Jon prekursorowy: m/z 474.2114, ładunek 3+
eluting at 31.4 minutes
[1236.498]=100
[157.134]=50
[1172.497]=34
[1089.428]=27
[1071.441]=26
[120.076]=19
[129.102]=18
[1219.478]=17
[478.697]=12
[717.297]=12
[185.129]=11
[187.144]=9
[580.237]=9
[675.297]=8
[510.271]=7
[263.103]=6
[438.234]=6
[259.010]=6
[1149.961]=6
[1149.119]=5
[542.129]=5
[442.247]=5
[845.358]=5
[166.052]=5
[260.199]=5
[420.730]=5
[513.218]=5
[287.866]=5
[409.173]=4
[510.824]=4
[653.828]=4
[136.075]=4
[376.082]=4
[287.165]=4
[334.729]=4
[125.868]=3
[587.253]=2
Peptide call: ALFDEQHREEM[Oxidation] - 99%
Modifications: oxidation on M11
Elemental formula: C59H89N17O22S
Calculated monoisotopic mass: 1419.6089 Da
Mass error: +2.5 ppm
Matched intensity: 64%
Cleavages seen: 7 of 10
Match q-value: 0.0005
Identified fragments:
[1236.498]=100 "y9"
[157.134]=50 "a2"
[1172.497]=34 "y9-64"
[1089.428]=27 "y8"
[1071.441]=26 "?"
[120.076]=19 "?"
[129.102]=18 "?"
[1219.478]=17 "y9-17"
[478.697]=12 "y7-18^2"
[717.297]=12 "y5"
[185.129]=11 "b2"
[187.144]=9 "?"
[580.237]=9 "y4"
[675.297]=8 "y10^2"
[510.271]=7 "?"
[263.103]=6 "internal-FD"
[438.234]=6 "?"
[259.010]=6 "?"
[1149.961]=6 "?"
[1149.119]=5 "?"
[542.129]=5 "?"
[442.247]=5 "?"
[845.358]=5 "y6"
[166.052]=5 "y1"
[260.199]=5 "?"
[420.730]=5 "?"
[513.218]=5 "?"
[287.866]=5 "?"
[409.173]=4 "?"
[510.824]=4 "?"
[653.828]=4 "?"
[136.075]=4 "?"
[376.082]=4 "?"
[287.165]=4 "?"
[334.729]=4 "?"
[125.868]=3 "?"
[587.253]=2 "?"

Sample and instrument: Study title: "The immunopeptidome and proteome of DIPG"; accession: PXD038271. The sample material stems from Homo sapiens. Experimental condition: strain: SU-DIPG35; material: cultured cells; health: diffuse intrinsic pontine glioma; medium: tumor stem medium; extract: HLA-A2 peptide pull-down (BB7.2); method: Q Exactive Plus, nanoLC-MS/MS DDA. A protease was not used on the sample before the peptides were measured.